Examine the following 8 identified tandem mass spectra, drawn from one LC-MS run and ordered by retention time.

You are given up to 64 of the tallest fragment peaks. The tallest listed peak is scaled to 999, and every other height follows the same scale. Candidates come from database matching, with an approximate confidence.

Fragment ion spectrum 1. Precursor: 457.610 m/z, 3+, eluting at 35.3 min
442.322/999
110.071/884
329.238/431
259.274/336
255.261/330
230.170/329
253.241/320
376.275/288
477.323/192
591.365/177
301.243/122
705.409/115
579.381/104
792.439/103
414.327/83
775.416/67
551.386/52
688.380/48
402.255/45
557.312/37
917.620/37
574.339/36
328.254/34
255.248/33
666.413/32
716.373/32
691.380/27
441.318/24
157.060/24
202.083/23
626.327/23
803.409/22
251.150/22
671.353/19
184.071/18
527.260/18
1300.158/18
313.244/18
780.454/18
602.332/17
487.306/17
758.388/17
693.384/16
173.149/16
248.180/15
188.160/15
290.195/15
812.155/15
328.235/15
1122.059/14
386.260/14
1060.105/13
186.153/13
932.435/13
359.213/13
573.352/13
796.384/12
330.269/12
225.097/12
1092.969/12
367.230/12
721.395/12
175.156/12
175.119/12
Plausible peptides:
  (tmt)-VLHSNNTK(tmt): 99%
Source protein: Uncharacterized protein (MGAL_10B005399, A0A8B6FD06)
Fragment matches:
110.071  immonium H
184.071  internal SN-H2O
202.083  internal SN
225.097  internal HS
230.170  cleaved tag
251.150  internal LH
290.195  b3^2
301.243  a1
329.238  b1
376.275  y1
414.327  a2
442.322  b2
477.323  y2
551.386  a3
573.352  y3-H2O
574.339  y3-NH3
579.381  b3
591.365  y3
666.413  b4
688.380  y4-NH3
705.409  y4
775.416  y5-NH3
780.454  b5
792.439  y5

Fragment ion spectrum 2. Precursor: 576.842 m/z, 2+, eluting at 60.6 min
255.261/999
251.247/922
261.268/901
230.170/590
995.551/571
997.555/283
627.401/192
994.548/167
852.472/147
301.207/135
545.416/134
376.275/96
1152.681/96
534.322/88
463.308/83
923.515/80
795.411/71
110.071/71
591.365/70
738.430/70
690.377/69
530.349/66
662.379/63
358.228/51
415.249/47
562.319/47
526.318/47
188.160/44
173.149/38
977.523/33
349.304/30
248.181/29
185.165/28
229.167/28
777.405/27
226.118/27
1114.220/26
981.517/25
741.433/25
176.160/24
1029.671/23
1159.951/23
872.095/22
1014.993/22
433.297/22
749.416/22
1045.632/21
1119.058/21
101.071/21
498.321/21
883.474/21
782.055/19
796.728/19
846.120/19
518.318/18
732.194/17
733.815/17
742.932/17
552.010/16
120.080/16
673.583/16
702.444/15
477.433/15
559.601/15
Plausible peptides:
  (tmt)-AGGFQSK(tmt): 90%
Source protein: Calpain, invertebrate (MGAL_10B035705, A0A8B6EJ71)
Fragment matches:
101.071  immonium Q
120.080  immonium F
230.170  cleaved tag
301.207  b1
358.228  b2
376.275  y1
415.249  b3
463.308  y2
534.322  a4
562.319  b4
591.365  y3
662.379  a5
690.377  b5
738.430  y4
749.416  a6
777.405  b6
852.472  y6
1152.681  precursor

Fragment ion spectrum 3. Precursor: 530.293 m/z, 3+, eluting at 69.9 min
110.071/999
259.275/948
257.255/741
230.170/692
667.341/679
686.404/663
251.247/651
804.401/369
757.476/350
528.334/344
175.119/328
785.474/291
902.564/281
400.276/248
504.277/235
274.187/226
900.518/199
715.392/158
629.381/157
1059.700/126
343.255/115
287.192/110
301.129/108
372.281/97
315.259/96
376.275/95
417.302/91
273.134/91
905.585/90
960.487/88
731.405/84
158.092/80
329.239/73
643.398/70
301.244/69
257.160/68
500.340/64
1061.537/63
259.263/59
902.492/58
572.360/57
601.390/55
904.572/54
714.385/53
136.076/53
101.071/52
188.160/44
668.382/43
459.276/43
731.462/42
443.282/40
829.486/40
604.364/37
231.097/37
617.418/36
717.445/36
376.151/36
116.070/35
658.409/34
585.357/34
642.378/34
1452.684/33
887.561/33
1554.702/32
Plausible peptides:
  (tmt)-GLQTGVHYTEVR: 99%
Source protein: Tripeptidyl-peptidase 2 (MGAL_10B047648, A0A8B6H8W7)
Fragment matches:
101.071  immonium Q
110.071  immonium H
136.076  immonium Y
158.092  y1-NH3
175.119  y1
230.170  cleaved tag
231.097  internal TE
257.160  y2-NH3
273.134  internal HY-CO
274.187  y2
287.192  b1
301.129  internal HY
372.281  a2
400.276  b2
500.340  a3
504.277  y4
528.334  b3
601.390  a4
629.381  b4
658.409  a5
667.341  y5
686.404  b5
757.476  a6
785.474  b6
804.401  y6
960.487  y8
1061.537  y9

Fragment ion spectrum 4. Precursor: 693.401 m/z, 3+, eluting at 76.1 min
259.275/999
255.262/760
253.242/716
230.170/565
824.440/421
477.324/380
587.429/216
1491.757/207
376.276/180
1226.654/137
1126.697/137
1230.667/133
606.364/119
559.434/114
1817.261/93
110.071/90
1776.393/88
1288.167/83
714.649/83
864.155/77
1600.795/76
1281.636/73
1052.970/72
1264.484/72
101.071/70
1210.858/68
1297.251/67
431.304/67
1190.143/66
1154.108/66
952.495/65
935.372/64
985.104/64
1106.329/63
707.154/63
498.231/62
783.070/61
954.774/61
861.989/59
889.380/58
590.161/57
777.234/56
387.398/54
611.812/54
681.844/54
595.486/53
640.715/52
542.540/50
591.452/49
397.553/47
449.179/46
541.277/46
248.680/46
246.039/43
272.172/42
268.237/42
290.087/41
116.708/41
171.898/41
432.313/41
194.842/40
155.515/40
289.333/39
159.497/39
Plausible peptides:
  (tmt)-K(tmt)PLSAGNQMSETK(tmt): 99%
Source protein: Uncharacterized protein (MGAL_10B045587, A0A8B6D2K8)
Fragment matches:
101.071  immonium Q
230.170  cleaved tag
376.276  y1
477.324  y2
559.434  a1
587.429  b1
606.364  y3
824.440  y5
952.495  y6
1126.697  b7
1281.636  y10
1491.757  y12

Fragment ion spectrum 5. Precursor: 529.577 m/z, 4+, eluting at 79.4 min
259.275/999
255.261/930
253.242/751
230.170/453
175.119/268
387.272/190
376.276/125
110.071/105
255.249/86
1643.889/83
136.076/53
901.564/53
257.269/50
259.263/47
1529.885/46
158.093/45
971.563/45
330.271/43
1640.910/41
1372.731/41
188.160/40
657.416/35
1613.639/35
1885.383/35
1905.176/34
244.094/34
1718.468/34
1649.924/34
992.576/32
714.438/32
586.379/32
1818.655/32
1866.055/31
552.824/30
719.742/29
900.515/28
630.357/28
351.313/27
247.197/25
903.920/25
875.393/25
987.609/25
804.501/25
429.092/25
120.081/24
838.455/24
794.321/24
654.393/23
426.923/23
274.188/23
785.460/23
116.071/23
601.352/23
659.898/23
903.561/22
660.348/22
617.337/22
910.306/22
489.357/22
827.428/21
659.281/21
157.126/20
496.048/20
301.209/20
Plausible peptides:
  (tmt)-K(tmt)GQENLK(tmt)QDLVR: 90%
Source protein: Striatin 1/3/4 (MGAL_10B040147, A0A8B6GH05)
Fragment matches:
158.093  y1-NH3
175.119  y1
230.170  cleaved tag
274.188  y2
387.272  y3
630.357  y5
987.609  y6

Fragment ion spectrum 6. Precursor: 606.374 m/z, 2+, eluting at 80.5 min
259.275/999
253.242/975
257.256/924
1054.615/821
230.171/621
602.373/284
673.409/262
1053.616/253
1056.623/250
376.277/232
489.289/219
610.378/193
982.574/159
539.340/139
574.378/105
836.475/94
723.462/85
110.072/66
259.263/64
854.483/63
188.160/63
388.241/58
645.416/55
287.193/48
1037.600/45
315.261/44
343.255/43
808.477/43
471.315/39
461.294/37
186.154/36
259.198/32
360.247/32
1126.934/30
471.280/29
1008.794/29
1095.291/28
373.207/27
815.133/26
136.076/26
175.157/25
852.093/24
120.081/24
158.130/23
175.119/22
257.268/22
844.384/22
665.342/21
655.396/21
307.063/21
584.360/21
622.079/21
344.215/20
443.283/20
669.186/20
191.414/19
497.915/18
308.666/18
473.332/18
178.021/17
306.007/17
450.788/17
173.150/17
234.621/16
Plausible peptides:
  (tmt)-GTTLAYK(tmt): 99%
Source protein: Gasdermin pore forming domain-containing protein (MGAL_10B018591, A0A8B6CLD1)
Fragment matches:
136.076  immonium Y
230.171  cleaved tag
259.198  a1
287.193  b1
360.247  a2
376.277  y1
388.241  b2
461.294  a3
471.280  b3-H2O
489.289  b3
539.340  y2
574.378  a4
584.360  b4-H2O
602.373  b4
610.378  y3
645.416  a5
655.396  b5-H2O
673.409  b5
723.462  y4
808.477  a6
836.475  b6

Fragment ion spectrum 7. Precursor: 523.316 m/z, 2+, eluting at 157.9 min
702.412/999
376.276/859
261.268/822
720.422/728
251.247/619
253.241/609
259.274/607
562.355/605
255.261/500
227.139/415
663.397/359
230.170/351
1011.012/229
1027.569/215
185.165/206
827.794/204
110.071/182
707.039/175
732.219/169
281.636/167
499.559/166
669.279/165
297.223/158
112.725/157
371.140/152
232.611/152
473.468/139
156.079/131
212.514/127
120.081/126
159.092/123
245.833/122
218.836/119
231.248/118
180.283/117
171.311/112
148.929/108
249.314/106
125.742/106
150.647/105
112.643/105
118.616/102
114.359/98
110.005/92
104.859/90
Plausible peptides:
  (ac)-ALVGTWK(tmt): 99%
Source protein: Lipocalin/cytosolic fatty-acid binding domain-containing protein (MGAL_10B025853, A0A8B6GHC2)
Fragment matches:
159.092  immonium W
227.139  b2
230.170  cleaved tag
376.276  y1
562.355  y2
663.397  y3
702.412  y4-H2O
720.422  y4

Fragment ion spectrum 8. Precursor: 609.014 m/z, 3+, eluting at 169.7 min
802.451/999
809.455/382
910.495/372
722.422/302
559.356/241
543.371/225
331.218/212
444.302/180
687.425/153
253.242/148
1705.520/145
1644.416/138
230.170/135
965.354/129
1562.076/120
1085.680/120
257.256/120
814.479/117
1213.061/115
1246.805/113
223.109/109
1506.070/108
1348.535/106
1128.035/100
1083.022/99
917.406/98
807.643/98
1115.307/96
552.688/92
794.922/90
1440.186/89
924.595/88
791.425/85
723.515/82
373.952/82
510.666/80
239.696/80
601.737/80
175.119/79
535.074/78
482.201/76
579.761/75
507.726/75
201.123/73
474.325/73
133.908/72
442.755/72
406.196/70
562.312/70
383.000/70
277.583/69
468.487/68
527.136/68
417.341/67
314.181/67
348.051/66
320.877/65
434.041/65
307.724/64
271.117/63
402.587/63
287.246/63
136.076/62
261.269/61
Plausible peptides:
  (tmt)-TIVSGDLTSYASIIR: 99%
Source protein: Uncharacterized protein (MGAL_10B087800, A0A8B6HRU8)
Fragment matches:
136.076  immonium Y
175.119  y1
201.123  internal SI
230.170  cleaved tag
331.218  b1
444.302  b2
543.371  b3
559.356  y5
687.425  b5
722.422  y6
802.451  b6
809.455  y7
910.495  y8

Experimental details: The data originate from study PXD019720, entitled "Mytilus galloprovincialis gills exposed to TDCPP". Sample organism: Mytilus galloprovincialis. Sample details: run type: fraction series; material: gills; mixed conditions: control, solvent control (acetone) and TDCPP 10 µg/L at 7 and 28 days; extract: high pH reversed-phase peptide fraction; fraction: fraction 6. Cleaved with trypsin. Measured on LTQ Orbitrap Elite.